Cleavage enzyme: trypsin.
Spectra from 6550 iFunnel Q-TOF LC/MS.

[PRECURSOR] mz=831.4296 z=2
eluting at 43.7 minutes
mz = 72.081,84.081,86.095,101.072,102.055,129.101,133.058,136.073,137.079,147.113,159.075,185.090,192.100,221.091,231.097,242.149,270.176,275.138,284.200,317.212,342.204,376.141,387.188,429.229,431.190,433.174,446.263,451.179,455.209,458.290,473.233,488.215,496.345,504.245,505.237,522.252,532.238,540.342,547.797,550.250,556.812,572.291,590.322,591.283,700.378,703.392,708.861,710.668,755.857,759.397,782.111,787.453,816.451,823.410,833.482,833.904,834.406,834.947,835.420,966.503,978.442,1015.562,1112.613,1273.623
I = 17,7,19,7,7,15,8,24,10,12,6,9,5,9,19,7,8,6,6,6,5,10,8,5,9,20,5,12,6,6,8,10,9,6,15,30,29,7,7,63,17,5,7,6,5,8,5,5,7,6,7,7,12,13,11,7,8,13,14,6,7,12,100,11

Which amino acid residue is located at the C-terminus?
K = lysine.

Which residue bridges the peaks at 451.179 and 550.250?
Measured gap 99.071 versus residue mass 99.068: a match to valine (V).

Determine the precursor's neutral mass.
Using (m/z − 1.00728) × 2, the mass is 1660.845 Da.

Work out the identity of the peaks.
1112.613 -> y10, 550.250 -> b5, 522.252 -> a5, 532.238 -> b5-H2O, 136.073 -> imm. Y, 433.174 -> b4-H2O, 231.097 -> b2, 86.095 -> imm. L/I, 72.081 -> imm. V, 556.812 -> y10++, 129.101 -> y1-H2O, 147.113 -> y1, 451.179 -> b4, 1015.562 -> y9, 221.091 -> internal-YG, 102.055 -> a1, 84.081 -> imm. K-NH3, 787.453 -> y7, 455.209 -> internal-PVEE, 446.263 -> y4, 342.204 -> internal-EIV, 429.229 -> y4-NH3

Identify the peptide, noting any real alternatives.
#1 ETYGVPVEEIVEGIK (prob. 99%)

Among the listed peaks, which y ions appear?
y1, y4, y7, y9 and y10.

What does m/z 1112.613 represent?
The annotation at m/z 1112.613 is y10, which stands for the last 10 residues (PVEEIVEGIK), charge 1+.

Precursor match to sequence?
The theoretical value, m/z 831.4353, yields a relative error of -6.8 ppm.

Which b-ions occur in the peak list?
b2, b4 and b5.